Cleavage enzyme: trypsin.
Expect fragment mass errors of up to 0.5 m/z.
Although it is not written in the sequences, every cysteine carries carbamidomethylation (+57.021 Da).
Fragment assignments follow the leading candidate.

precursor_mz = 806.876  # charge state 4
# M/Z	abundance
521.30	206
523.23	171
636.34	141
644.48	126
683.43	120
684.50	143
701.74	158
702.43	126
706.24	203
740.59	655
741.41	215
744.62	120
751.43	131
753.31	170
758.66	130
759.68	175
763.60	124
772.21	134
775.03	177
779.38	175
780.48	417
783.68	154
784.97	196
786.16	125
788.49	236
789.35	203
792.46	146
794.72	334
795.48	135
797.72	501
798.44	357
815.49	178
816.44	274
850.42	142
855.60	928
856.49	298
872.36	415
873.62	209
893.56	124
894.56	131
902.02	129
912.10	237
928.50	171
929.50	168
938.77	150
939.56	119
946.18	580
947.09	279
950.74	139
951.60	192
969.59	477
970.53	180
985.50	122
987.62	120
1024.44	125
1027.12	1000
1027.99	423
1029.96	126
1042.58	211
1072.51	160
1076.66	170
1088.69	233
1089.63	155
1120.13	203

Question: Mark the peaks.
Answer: y4 521.30; y5 636.34; y6 751.43; y7 850.42; y12++ 740.59; y14++ 855.60; y15++ 912.10; y16++ 969.59; y17++ 1027.12; y18++ 1076.66; y19++ 1120.13; b12++ 644.48; b14++ 758.66; b16++ 873.62

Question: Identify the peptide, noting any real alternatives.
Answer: VKDAIDNETSVDDIDDPYNRVVDDPYNK (near certain)